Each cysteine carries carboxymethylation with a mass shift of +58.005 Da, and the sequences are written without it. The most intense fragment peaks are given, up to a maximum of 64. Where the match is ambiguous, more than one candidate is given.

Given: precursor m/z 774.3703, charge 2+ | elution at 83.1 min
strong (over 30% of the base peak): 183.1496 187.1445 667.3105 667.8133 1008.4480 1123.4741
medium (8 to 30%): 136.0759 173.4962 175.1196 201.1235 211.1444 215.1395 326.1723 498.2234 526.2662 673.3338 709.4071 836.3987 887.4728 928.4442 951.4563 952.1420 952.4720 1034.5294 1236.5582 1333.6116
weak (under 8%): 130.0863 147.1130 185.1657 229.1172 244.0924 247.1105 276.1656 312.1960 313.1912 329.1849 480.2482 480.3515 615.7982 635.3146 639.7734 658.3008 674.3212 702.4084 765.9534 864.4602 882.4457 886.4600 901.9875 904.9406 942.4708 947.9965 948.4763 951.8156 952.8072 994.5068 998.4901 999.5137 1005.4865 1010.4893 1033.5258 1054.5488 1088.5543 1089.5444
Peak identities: 136.0759 (imm. Y), 175.1196 (y1), 183.1496 (int LP-CO), 187.1445 (a2), 201.1235 (int ID-CO), 211.1444 (int LP), 215.1395 (b2), 229.1172 (int ID), 276.1656 (y2), 312.1960 (b3), 326.1723 (int PID), 498.2234 (int PIDGD), 526.2662 (y4), 658.3008 (y11-H2O^2+), 667.3105 (y11^2+), 667.8133 (y11^2+ 13C), 673.3338 (y5), 836.3987 (y6), 1008.4480 (y8), 1123.4741 (y9), 1236.5582 (y10), 1333.6116 (y11)
Best hit: TLPIDGDYFSYTR
Certainty: 99%
Mods: none
Error: -2.8 ppm
Intensity explained: 68%
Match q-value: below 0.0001
Precursor neutral mass: 1546.726 Da

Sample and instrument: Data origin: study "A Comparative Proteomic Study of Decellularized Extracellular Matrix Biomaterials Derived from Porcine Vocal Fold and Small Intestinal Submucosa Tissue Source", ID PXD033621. The sample material stems from Sus scrofa. Recorded for this sample: material: vocal fold; treatment: decellularized. Protease: trypsin. The instrument in this experiment was Orbitrap Fusion.